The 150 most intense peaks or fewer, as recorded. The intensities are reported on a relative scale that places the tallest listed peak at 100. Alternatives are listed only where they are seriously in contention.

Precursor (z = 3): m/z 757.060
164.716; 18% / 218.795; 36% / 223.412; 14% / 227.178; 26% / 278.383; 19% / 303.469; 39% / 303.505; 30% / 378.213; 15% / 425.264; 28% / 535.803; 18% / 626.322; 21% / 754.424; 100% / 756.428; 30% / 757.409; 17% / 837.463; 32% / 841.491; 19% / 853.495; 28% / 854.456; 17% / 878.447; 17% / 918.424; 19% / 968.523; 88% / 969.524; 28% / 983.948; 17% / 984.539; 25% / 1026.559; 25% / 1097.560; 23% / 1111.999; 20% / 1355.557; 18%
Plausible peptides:
* ILVM[Oxidation]HGGLFSTEDVTLDHIR - 90%
Modifications: oxidation on M4
Calculated mass: 2268.1573 Da
Explained intensity: 48%
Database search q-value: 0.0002
Source protein: protein-serine/threonine phosphatase (PpD3, Q9VH81)
Position in protein: 370-389
Protein's organism: Drosophila melanogaster
Order not fixed by the main ion series: V3-L8, S10-T11, T15-D17, H18-R20
Peak annotations:
m/z 754.424: y(6)+
m/z 968.523: y(8)+
m/z 837.463: b(8)+
m/z 853.495: y(7)+
m/z 969.524: y(8)+ isotope
m/z 425.264: y(3)+
m/z 227.178: b(2)+
m/z 984.539: b(9)+
m/z 1097.560: y(9)+

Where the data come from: organism=Drosophila melanogaster. Sample conditions: material: cultured cells; medium: Schneider's Drosophila medium; time: 48 h. The protease here was trypsin. Instrument and fragmentation method: Q Exactive HF, HCD.